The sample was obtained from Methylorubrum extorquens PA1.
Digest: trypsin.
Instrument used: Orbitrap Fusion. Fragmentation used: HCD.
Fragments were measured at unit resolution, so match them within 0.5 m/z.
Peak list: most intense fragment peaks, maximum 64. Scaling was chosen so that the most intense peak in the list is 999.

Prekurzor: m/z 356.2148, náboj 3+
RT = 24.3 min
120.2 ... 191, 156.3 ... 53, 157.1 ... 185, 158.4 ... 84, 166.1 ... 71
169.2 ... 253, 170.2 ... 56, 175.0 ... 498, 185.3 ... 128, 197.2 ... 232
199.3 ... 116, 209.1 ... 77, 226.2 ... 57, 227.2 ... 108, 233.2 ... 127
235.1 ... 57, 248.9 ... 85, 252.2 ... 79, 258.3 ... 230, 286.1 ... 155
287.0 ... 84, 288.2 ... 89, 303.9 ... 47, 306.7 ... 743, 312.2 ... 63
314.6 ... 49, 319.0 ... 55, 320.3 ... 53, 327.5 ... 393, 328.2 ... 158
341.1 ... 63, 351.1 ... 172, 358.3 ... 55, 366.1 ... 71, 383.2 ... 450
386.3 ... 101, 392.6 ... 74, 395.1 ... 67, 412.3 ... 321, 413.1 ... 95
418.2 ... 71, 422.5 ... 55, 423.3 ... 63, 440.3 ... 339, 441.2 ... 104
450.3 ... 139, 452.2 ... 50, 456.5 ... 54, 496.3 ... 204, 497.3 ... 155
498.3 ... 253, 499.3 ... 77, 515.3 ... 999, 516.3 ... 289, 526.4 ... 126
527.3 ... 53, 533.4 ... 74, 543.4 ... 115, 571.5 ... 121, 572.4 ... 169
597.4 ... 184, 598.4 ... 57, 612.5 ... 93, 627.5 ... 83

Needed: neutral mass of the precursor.
The neutral mass is 1065.623 Da, from (m/z − 1.00728) × 3.

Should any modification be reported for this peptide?
None to report.

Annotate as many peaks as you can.
175.0 = y1, 312.2 = y2, 383.2 = y3, 496.3 = y4, 248.9 = y4++, 627.5 = y5, 440.3 = b4, 571.5 = b5, 252.2 = b2-H2O, 423.3 = b4-NH3, 157.1 = y1-H2O or y2++, 441.2 = b4 isotope

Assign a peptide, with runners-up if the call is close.
1) RIGLMIAHR, confident, 99%

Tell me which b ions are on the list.
b4 and b5.